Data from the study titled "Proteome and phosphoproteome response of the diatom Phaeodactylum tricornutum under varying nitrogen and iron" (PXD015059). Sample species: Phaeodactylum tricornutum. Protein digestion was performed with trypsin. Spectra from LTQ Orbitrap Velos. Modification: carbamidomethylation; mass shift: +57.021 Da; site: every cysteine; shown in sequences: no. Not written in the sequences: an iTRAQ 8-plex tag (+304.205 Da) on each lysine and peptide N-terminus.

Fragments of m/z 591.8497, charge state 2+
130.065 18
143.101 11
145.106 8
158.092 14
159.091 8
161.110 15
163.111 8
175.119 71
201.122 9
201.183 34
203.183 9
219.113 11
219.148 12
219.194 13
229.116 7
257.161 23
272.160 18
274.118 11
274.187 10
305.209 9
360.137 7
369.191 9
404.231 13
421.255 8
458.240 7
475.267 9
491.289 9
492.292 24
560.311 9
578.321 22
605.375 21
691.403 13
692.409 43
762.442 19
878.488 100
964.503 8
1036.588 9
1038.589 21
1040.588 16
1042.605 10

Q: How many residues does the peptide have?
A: 7 residues long.

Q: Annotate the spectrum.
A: 175.119 [y(1)], 274.187 [y(2)], 421.255 [y(3)], 492.292 [y(4)], 605.375 [y(5)], 692.409 [y(6)], 491.289 [b(1)], 578.321 [b(2)], 691.403 [b(3)], 762.442 [b(4)], 158.092 [y(1)-17], 257.161 [y(2)-17], 404.231 [y(3)-17], 475.267 [y(4)-17], 560.311 [b(2)-18], 201.122 [internal-SI], 219.113 [internal-AF], 272.160 [internal-SIA], 159.091 [immonium W]

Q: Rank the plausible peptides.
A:
1. WSIAFVR - 0.99

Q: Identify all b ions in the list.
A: b1, b2, b3 and b4.

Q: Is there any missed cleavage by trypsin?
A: None present.